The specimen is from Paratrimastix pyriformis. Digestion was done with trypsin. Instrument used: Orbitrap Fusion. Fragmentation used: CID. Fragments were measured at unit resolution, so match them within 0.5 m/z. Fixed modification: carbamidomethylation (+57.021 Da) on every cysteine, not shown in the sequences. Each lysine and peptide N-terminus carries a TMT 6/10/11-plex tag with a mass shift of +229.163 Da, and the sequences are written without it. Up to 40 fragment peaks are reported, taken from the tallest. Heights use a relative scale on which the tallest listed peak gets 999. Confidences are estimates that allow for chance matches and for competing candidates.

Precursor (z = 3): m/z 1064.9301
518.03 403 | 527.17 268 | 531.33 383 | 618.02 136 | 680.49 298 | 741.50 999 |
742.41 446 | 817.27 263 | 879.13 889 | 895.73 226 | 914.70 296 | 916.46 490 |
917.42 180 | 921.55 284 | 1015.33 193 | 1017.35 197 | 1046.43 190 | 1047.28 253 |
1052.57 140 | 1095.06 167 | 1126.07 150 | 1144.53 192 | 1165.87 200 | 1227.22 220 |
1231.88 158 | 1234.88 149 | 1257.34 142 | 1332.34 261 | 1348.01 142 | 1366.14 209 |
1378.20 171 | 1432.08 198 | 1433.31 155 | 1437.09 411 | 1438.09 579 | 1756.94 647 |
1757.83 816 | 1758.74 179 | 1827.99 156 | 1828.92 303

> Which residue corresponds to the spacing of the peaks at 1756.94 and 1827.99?
The match is alanine (A): gap 71.05, residue mass 71.04.

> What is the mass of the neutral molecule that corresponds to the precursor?
Taking the proton mass 1.00728 off the m/z and then multiplying by 3 gives 3191.768 Da.

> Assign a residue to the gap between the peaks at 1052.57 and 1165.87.
Subtraction gives 113.30, which matches the residue mass of leucine or isoleucine (L/I) (113.08).

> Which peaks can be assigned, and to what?
527.17 b8++, 531.33 b3, 680.49 y5, 741.50 b5, 742.41 b5 isotope, 817.27 b14++ or y6, 879.13 y15++, 914.70 y16++, 916.46 y7, 917.42 y7 isotope, 921.55 b7-H2O or y25+++, 1052.57 b8, 1144.53 y9, 1165.87 b9, 1234.88 b10-H2O, 1257.34 b22++, 1348.01 b11-H2O, 1366.14 b11, 1378.20 b24++, 1432.08 y26++, 1437.09 b12, 1756.94 y15, 1757.83 y15 isotope, 1827.99 y16

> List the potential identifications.
TTVPLPTLLSLAPVEATDEVVHQIYTR 99%

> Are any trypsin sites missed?
The peptide contains none.

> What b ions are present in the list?
b3, b5, b8, b9, b11, b12, b22 and b24.